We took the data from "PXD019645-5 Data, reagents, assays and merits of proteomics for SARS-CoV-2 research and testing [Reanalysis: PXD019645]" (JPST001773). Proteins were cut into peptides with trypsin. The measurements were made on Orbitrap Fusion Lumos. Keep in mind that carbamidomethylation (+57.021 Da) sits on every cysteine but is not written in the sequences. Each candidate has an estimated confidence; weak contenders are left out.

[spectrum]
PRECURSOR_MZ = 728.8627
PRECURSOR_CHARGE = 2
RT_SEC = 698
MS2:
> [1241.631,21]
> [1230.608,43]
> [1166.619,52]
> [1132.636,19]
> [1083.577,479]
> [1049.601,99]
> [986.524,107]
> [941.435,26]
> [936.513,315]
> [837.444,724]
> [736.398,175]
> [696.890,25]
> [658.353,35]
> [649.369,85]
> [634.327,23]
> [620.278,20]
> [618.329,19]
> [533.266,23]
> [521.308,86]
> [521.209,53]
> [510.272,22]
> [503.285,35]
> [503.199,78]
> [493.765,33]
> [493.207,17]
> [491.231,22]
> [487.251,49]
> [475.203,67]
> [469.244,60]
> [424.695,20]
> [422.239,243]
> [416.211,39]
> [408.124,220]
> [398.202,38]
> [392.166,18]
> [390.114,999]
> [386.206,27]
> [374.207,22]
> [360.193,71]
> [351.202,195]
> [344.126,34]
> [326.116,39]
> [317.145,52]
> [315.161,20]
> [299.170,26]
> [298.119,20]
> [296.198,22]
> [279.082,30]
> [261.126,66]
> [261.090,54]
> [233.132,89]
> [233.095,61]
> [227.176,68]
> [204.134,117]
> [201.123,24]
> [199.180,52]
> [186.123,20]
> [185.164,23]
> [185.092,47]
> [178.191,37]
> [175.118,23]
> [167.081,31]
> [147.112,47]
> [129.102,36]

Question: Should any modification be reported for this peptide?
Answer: Yes, list oxidation on M3.

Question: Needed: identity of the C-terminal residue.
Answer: Lysine, written K.

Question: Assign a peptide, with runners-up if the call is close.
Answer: EMM[Oxidation]LVTSGAVAFGK
ID confidence: high

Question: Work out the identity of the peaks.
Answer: 129.102: y1-H2O | 147.112: y1 | 186.123: y2-H2O | 201.123: internal-VT | 204.134: y2 | 233.095: a2 | 233.132: internal-M[Oxidation]L-CO | 261.090: b2 | 261.126: internal-M[Oxidation]L | 279.082: internal-MM[Oxidation] | 299.170: internal-GAVA | 317.145: internal-TSGA | 344.126: b3-CH4SO | 351.202: y3 | 360.193: y8-NH3(2+) | 390.114: b3-H2O | 392.166: internal-MM[Oxidation]L | 408.124: b3 | 422.239: y4 | 503.199: b4-H2O | 521.209: b4 | 521.308: y5 | 620.278: b5 | 649.369: y7 | 736.398: y8 | 837.444: y9 | 936.513: y10 | 1049.601: y11 | 1132.636: y12-CH4SO

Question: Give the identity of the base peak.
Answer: m/z 390.114 = b3-H2O; the first 3 residues (EMM), charge 1+ after loss of water.

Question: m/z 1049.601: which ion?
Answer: m/z 1049.601, ion y11, the last 11 residues (LVTSGAVAFGK), charge 1+.

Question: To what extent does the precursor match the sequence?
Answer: m/z calculated: 728.8624. Resulting error: +0.5 ppm.